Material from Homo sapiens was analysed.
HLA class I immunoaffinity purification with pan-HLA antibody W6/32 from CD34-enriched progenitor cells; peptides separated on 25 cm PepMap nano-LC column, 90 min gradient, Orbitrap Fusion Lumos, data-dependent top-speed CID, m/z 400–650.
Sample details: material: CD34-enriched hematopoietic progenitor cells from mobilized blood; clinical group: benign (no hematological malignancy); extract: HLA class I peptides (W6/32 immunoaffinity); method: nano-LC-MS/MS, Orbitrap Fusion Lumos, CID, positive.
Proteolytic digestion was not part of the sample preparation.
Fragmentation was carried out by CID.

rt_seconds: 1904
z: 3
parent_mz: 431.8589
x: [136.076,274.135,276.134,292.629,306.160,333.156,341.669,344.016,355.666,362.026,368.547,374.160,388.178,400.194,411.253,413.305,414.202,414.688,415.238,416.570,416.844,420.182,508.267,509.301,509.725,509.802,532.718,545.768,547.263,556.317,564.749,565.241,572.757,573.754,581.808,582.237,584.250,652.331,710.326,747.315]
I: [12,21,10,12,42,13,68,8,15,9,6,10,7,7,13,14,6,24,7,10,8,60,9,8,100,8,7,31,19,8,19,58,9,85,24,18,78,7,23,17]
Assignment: FQRDYYDRM, 99%
Modified residues: none; Matched intensity: 59%; Bonds covered: 6 of 8; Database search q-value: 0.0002; Taxon: Homo sapiens; Precursor neutral mass: 1292.555 Da
Peak labels: 306.160 y2 | 584.250 y4 | 292.629 y4++ | 747.315 y5 | 374.160 y5++ | 509.725 y7++ | 573.754 y8++ | 276.134 b2 | 547.263 b4 | 274.135 b4++ | 710.326 b5 | 355.666 b5++ | 572.757 b8++ | 564.749 y8-H2O++ | 565.241 y8-NH3++ | 400.194 internal QRD | 136.076 imm. Y